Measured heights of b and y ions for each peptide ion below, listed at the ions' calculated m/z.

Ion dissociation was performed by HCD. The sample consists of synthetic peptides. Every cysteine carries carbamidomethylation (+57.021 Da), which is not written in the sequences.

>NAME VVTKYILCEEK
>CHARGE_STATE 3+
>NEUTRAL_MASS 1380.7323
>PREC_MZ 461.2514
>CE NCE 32
<peak mz="147.113" i="41"/> y1
<peak mz="199.144" i="25"/> b2
<peak mz="405.198" i="23"/> y3
<peak mz="428.287" i="3"/> b4
<peak mz="489.278" i="3"/> b8++
<peak mz="541.781" i="34"/> y8++
<peak mz="565.229" i="71"/> y4
<peak mz="591.350" i="11"/> b5
<peak mz="592.305" i="38"/> y9++
<peak mz="618.321" i="4"/> b10++
<peak mz="641.839" i="16"/> y10++
<peak mz="678.313" i="63"/> y5
<peak mz="704.434" i="8"/> b6
<peak mz="791.397" i="51"/> y6
<peak mz="954.460" i="100"/> y7
<peak mz="1082.555" i="7"/> y8

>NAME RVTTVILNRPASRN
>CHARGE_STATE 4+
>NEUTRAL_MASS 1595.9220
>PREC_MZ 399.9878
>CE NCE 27
<peak mz="133.061" i="12"/> y1
<peak mz="256.177" i="2"/> b2
<peak mz="309.842" i="1"/> y8+++
<peak mz="347.537" i="2"/> y9+++
<peak mz="350.696" i="5"/> y6++
<peak mz="357.224" i="3"/> b3
<peak mz="384.240" i="2"/> b10+++
<peak mz="407.718" i="29"/> y7++
<peak mz="414.242" i="8"/> y11+++
<peak mz="447.231" i="1"/> y4
<peak mz="458.272" i="42"/> b4
<peak mz="464.260" i="100"/> y8++
<peak mz="520.802" i="97"/> y9++
<peak mz="544.284" i="7"/> y5
<peak mz="557.341" i="38"/> b5
<peak mz="570.336" i="11"/> y10++
<peak mz="670.425" i="6"/> b6

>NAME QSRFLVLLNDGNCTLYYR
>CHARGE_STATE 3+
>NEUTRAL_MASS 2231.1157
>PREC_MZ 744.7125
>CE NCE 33
<peak mz="175.119" i="38"/> y1
<peak mz="316.679" i="4"/> b5++
<peak mz="338.182" i="44"/> y2
<peak mz="366.214" i="9"/> b6++
<peak mz="422.756" i="3"/> b7++
<peak mz="438.208" i="4"/> y6++
<peak mz="501.246" i="58"/> y3
<peak mz="519.267" i="4"/> b4
<peak mz="614.330" i="41"/> y4
<peak mz="632.352" i="33"/> b5
<peak mz="715.377" i="49"/> y5
<peak mz="731.420" i="87"/> b6
<peak mz="844.504" i="100"/> b7
<peak mz="875.408" i="30"/> y6
<peak mz="957.588" i="32"/> b8
<peak mz="989.451" i="18"/> y7
<peak mz="1046.472" i="44"/> y8
<peak mz="1071.631" i="9"/> b9
<peak mz="1161.499" i="22"/> y9
<peak mz="1186.658" i="10"/> b10
<peak mz="1243.679" i="8"/> b11
<peak mz="1275.542" i="30"/> y10
<peak mz="1388.626" i="7"/> y11

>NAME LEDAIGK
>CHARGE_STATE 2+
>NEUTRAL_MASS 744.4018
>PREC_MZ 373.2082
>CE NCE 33
<peak mz="147.113" i="100"/> y1
<peak mz="204.134" i="88"/> y2
<peak mz="243.134" i="13"/> b2
<peak mz="317.218" i="22"/> y3
<peak mz="388.255" i="17"/> y4
<peak mz="503.282" i="42"/> y5
<peak mz="632.325" i="49"/> y6

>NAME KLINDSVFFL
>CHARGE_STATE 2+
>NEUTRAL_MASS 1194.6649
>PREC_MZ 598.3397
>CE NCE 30
<peak mz="132.102" i="17"/> y1
<peak mz="242.186" i="1"/> b2
<peak mz="279.170" i="54"/> y2
<peak mz="336.190" i="1"/> b6++
<peak mz="355.270" i="3"/> b3
<peak mz="385.724" i="1"/> b7++
<peak mz="426.239" i="3"/> y3
<peak mz="459.258" i="1"/> b8++
<peak mz="469.313" i="1"/> b4
<peak mz="584.340" i="5"/> b5
<peak mz="671.372" i="6"/> b6
<peak mz="770.441" i="56"/> b7
<peak mz="917.509" i="100"/> b8
<peak mz="1064.578" i="20"/> b9

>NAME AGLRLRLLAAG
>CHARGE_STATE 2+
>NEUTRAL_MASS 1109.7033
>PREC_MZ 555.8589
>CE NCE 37
<peak mz="129.066" i="8"/> b2
<peak mz="147.076" i="100"/> y2
<peak mz="218.114" i="29"/> y3
<peak mz="242.150" i="7"/> b3
<peak mz="334.222" i="83"/> b6++
<peak mz="390.764" i="24"/> b7++
<peak mz="398.251" i="31"/> b4
<peak mz="447.306" i="32"/> b8++
<peak mz="482.824" i="52"/> b9++
<peak mz="491.830" i="30"/> y9++
<peak mz="518.343" i="39"/> b10++
<peak mz="520.340" i="14"/> y10++
<peak mz="600.383" i="32"/> y6
<peak mz="713.467" i="88"/> y7

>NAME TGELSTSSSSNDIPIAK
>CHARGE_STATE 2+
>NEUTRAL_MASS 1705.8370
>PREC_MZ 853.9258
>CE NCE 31
<peak mz="147.113" i="6"/> y1
<peak mz="159.076" i="18"/> b2
<peak mz="218.150" i="18"/> y2
<peak mz="288.119" i="48"/> b3
<peak mz="331.234" i="2"/> y3
<peak mz="401.203" i="11"/> b4
<peak mz="428.287" i="100"/> y4
<peak mz="488.235" i="4"/> b5
<peak mz="541.371" i="11"/> y5
<peak mz="589.283" i="2"/> b6
<peak mz="656.398" i="2"/> y6
<peak mz="763.347" i="1"/> b8
<peak mz="770.441" i="4"/> y7
<peak mz="857.473" i="6"/> y8
<peak mz="944.505" i="9"/> y9
<peak mz="1031.537" i="12"/> y10
<peak mz="1118.569" i="16"/> y11
<peak mz="1166.481" i="3"/> b12
<peak mz="1219.616" i="15"/> y12
<peak mz="1279.565" i="2"/> b13
<peak mz="1306.649" i="20"/> y13
<peak mz="1419.733" i="2"/> y14

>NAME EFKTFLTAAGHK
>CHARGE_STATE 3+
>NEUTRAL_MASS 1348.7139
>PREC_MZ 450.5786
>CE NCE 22
<peak mz="147.113" i="11"/> y1
<peak mz="206.619" i="7"/> y4++
<peak mz="242.137" i="27"/> y5++
<peak mz="277.118" i="13"/> b2
<peak mz="284.172" i="4"/> y2
<peak mz="292.661" i="64"/> y6++
<peak mz="341.193" i="26"/> y3
<peak mz="349.203" i="10"/> y7++
<peak mz="412.230" i="72"/> y4
<peak mz="434.234" i="7"/> b7++
<peak mz="473.261" i="7"/> y9++
<peak mz="483.267" i="100"/> y5
<peak mz="537.309" i="24"/> y10++
<peak mz="584.315" i="99"/> y6
<peak mz="653.329" i="14"/> b5
<peak mz="766.413" i="9"/> b6

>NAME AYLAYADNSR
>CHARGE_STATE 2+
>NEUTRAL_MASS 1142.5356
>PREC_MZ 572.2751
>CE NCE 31
<peak mz="175.119" i="4"/> y1
<peak mz="235.108" i="72"/> b2
<peak mz="262.151" i="2"/> y2
<peak mz="348.192" i="36"/> b3
<peak mz="363.164" i="5"/> y6++
<peak mz="376.194" i="20"/> y3
<peak mz="419.229" i="8"/> b4
<peak mz="455.225" i="1"/> y8++
<peak mz="491.221" i="16"/> y4
<peak mz="562.258" i="41"/> y5
<peak mz="725.321" i="86"/> y6
<peak mz="796.358" i="100"/> y7
<peak mz="909.442" i="52"/> y8
<peak mz="1072.506" i="1"/> y9

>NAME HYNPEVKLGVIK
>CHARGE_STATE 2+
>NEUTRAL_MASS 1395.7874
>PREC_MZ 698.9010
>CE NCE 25
<peak mz="147.113" i="9"/> y1
<peak mz="260.197" i="12"/> y2
<peak mz="301.130" i="100"/> b2
<peak mz="415.172" i="37"/> b3
<peak mz="491.818" i="14"/> y9++
<peak mz="529.371" i="5"/> y5
<peak mz="548.840" i="5"/> y10++
<peak mz="569.306" i="5"/> b10++
<peak mz="625.848" i="10"/> b11++
<peak mz="630.372" i="25"/> y11++
<peak mz="641.268" i="8"/> b5
<peak mz="740.336" i="11"/> b6
<peak mz="756.534" i="9"/> y7
<peak mz="868.431" i="4"/> b7
<peak mz="981.515" i="7"/> b8
<peak mz="982.630" i="66"/> y9
<peak mz="1096.672" i="81"/> y10
<peak mz="1137.605" i="8"/> b10
<peak mz="1259.736" i="20"/> y11

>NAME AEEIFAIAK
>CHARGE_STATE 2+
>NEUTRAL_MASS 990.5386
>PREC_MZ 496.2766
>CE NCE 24
<peak mz="147.113" i="9"/> y1
<peak mz="201.087" i="77"/> b2
<peak mz="218.150" i="16"/> y2
<peak mz="275.173" i="3"/> y5++
<peak mz="330.130" i="26"/> b3
<peak mz="331.234" i="5"/> y3
<peak mz="331.715" i="2"/> y6++
<peak mz="396.237" i="2"/> y7++
<peak mz="402.271" i="13"/> y4
<peak mz="443.214" i="7"/> b4
<peak mz="460.758" i="3"/> y8++
<peak mz="549.340" i="43"/> y5
<peak mz="661.319" i="3"/> b6
<peak mz="662.424" i="37"/> y6
<peak mz="791.466" i="100"/> y7
<peak mz="920.509" i="4"/> y8